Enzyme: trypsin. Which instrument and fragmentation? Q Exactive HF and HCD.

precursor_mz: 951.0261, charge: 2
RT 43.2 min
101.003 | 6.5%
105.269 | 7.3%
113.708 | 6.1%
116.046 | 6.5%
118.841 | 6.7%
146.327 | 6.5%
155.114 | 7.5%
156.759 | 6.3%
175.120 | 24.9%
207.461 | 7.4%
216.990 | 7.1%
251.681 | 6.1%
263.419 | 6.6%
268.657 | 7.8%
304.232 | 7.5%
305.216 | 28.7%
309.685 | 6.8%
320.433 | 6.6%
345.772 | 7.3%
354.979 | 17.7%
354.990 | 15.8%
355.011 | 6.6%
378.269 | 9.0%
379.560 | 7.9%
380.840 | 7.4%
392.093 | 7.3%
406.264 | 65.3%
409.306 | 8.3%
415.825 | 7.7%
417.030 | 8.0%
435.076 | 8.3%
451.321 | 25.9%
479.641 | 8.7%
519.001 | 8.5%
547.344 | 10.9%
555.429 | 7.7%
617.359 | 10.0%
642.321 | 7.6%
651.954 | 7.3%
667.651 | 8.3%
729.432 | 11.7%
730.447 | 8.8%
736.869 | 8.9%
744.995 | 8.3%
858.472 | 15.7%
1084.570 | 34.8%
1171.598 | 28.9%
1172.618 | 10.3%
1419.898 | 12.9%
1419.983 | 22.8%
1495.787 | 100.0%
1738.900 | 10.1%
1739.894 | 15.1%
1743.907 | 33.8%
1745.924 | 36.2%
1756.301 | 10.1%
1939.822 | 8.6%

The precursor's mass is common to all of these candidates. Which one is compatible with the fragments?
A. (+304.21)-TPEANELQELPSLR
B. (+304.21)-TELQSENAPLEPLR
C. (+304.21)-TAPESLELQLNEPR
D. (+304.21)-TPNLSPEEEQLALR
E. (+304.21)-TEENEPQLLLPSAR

(D)
Matched b and y ions: 3 for A, 3 for B, 3 for C, 10 for D and 3 for E.

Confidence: 99%
Assignments: y1 = 175.120; y6 = 729.432; y7 = 858.472; y9 = 1084.570; y10 = 1171.598; y13 = 1495.787; b1 = 406.264; b3 = 617.359; b4 = 730.447; b8 = 1172.618; a1 = 378.269; tag ion = 305.216